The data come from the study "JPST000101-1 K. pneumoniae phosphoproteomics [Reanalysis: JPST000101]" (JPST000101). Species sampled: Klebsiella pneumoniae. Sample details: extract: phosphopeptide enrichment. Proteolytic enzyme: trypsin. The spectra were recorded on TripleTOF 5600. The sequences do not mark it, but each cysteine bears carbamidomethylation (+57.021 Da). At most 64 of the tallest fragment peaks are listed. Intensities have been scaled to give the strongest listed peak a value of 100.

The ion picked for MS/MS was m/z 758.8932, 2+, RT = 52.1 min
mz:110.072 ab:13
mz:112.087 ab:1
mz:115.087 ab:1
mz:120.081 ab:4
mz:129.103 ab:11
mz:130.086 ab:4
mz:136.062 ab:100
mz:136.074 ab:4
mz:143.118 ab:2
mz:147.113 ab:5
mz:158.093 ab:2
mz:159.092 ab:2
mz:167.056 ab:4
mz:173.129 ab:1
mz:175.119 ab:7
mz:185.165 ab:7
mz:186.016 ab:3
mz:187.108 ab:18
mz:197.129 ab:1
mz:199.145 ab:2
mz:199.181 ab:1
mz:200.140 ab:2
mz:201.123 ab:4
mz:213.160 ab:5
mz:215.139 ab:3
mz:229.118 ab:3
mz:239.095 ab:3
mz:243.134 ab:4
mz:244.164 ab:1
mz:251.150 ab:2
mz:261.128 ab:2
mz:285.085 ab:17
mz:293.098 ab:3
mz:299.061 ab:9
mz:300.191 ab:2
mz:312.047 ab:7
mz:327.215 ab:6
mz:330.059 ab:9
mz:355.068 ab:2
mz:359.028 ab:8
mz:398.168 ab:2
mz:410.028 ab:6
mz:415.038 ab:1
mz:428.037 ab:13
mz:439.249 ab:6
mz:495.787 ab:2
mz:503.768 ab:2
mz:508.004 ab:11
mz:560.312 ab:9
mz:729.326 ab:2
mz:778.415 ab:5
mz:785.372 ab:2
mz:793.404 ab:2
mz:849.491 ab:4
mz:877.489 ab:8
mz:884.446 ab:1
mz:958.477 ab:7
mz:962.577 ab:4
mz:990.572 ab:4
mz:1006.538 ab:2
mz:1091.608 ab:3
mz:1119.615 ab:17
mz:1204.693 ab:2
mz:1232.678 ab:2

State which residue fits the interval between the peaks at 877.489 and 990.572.
Observed 113.083, residue mass 113.084, matched to leucine or isoleucine (L/I).

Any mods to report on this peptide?
Yep: phosphorylation on S13.

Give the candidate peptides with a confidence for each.
IGRPPEQVLEIVS(+79.97), confident, 99%

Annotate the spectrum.
imm R-NH3	112.087
a2	143.118
y1	186.016
y2-H3PO4	187.108
y2	285.085
y3-H3PO4	300.191
b3	327.215
y3	398.168
b8++	439.249
b9++	495.787
b10++	560.312
b7	778.415
a8	849.491
b8	877.489
a9	962.577
b9	990.572
b10	1119.615

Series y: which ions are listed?
y1, y2 and y3.

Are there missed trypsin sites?
None.

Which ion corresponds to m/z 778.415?
m/z 778.415 is b7: the first 7 residues (IGRPPEQ), charge 1+.